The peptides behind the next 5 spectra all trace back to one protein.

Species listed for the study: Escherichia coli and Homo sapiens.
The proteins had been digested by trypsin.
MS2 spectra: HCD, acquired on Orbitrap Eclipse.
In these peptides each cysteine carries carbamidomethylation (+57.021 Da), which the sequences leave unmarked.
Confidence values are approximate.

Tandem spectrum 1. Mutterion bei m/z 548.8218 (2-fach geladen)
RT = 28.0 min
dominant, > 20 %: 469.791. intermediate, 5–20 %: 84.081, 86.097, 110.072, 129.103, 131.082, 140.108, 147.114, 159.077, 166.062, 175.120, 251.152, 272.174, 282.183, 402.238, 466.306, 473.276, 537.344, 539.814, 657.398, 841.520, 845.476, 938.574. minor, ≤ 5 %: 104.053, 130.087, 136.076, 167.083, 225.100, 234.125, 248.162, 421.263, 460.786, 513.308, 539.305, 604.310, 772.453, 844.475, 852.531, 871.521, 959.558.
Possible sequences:
- ASPK[+56.0262]K[+56.0262]APGTK | high, 90%
Fragment assignments: 147.114 y1+; 248.162 y2+; 402.238 y4+; 473.276 y5+; 657.398 y6+; 841.520 y7+; 421.263 y7++; 938.574 y8+; 469.791 y8++; 513.308 y9++; 159.077 b2+; 129.103 y1-H2O+; 130.087 y1-NH3+; 460.786 y8-H2O++; 131.082 a2+; 282.183 internal-PK[+56.0262]; 466.306 internal-PK[+56.0262]K[+56.0262]; 537.344 internal-PK[+56.0262]K[+56.0262]A; 84.081 immonium K-NH3

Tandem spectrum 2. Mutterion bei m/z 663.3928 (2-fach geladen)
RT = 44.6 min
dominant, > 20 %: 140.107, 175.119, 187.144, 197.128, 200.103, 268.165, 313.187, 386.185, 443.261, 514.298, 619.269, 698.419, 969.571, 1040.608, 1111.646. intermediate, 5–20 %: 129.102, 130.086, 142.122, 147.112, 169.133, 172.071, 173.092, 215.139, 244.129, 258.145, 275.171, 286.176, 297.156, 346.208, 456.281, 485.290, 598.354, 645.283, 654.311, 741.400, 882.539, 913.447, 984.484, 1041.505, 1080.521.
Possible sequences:
- ITAASK[+56.0262]K[+56.0262]APAQK | high, 90%
Fragment assignments: 147.112 y1+; 275.171 y2+; 346.208 y3+; 443.261 y4+; 514.298 y5+; 698.419 y6+; 882.539 y7+; 969.571 y8+; 485.290 y8++; 1040.608 y9+; 1111.646 y10+; 215.139 b2+; 286.176 b3+; 129.102 y1-H2O+; 130.086 y1-NH3+; 258.145 y2-NH3+; 197.128 b2-H2O+; 268.165 b3-H2O+; 187.144 a2+; 173.092 internal-TA; 200.103 internal-AQ; 244.129 internal-TAA; 297.156 internal-PAQ; 456.281 internal-SK[+56.0262]K[+56.0262]

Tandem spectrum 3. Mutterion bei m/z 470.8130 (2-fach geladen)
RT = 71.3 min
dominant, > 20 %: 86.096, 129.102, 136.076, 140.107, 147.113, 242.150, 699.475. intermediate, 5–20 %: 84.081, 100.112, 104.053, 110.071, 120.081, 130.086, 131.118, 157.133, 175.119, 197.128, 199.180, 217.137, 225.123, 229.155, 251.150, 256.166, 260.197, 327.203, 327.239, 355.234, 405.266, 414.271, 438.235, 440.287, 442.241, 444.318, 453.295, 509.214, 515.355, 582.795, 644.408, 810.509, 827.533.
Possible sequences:
- LQK[+56.0262]AALLK | high, 90%
Fragment assignments: 147.113 y1+; 260.197 y2+; 444.318 y4+; 515.355 y5+; 699.475 y6+; 827.533 y7+; 414.271 y7++; 242.150 b2+; 129.102 y1-H2O+; 130.086 y1-NH3+; 810.509 y7-NH3+; 225.123 b2-NH3+; 256.166 internal-K[+56.0262]A; 327.203 internal-K[+56.0262]AA; 440.287 internal-K[+56.0262]AAL; 84.081 immonium K-NH3; 86.096 immonium L/I

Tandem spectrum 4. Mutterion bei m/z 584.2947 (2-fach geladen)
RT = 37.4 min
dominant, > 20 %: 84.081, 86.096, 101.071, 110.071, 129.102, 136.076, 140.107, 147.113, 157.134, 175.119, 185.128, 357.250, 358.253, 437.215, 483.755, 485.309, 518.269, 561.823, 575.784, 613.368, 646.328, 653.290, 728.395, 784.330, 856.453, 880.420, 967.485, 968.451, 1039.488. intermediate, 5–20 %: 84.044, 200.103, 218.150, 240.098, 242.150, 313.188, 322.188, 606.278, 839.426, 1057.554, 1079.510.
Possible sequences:
- KAK[+56.0262]MTDFDR | high, 90%
Fragment assignments: 175.119 y1+; 437.215 y3+; 653.290 y5+; 784.330 y6+; 968.451 y7+; 1039.488 y8+; 575.784 p-NH3++; 84.081 immonium K-NH3

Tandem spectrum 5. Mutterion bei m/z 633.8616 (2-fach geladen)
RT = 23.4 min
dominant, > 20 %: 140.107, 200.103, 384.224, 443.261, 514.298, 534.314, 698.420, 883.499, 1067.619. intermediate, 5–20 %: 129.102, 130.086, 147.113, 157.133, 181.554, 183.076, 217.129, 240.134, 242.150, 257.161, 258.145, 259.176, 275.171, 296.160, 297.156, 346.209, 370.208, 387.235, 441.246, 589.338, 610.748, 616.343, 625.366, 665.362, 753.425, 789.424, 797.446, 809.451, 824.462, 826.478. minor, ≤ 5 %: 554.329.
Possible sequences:
- AQK[+56.0262]GQK[+56.0262]APAQK | high, 90%
Fragment assignments: 147.113 y1+; 275.171 y2+; 346.209 y3+; 443.261 y4+; 514.298 y5+; 698.420 y6+; 826.478 y7+; 883.499 y8+; 1067.619 y9+; 534.314 y9++; 200.103 b2+; 384.224 b3+; 441.246 b4+; 753.425 b6+; 824.462 b7+; 129.102 y1-H2O+; 130.086 y1-NH3+; 257.161 y2-H2O+; 258.145 y2-NH3+; 809.451 y7-NH3+; 183.076 b2-NH3+; 240.134 internal-APA; 242.150 internal-K[+56.0262]G; 297.156 internal-PAQ; 370.208 internal-QK[+56.0262]G; 554.329 internal-K[+56.0262]GQK[+56.0262]

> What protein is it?
Large ribosomal subunit protein eL14 (RPL14, P50914, Homo sapiens).

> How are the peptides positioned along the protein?
KAKMTDFDR (101-109), LQKAALLK (130-137), ASPKKAPGTK (138-147), ITAASKKAPAQK (166-177), AQKGQKAPAQK (194-204).

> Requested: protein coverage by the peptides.
50 of its 215 residues (23%).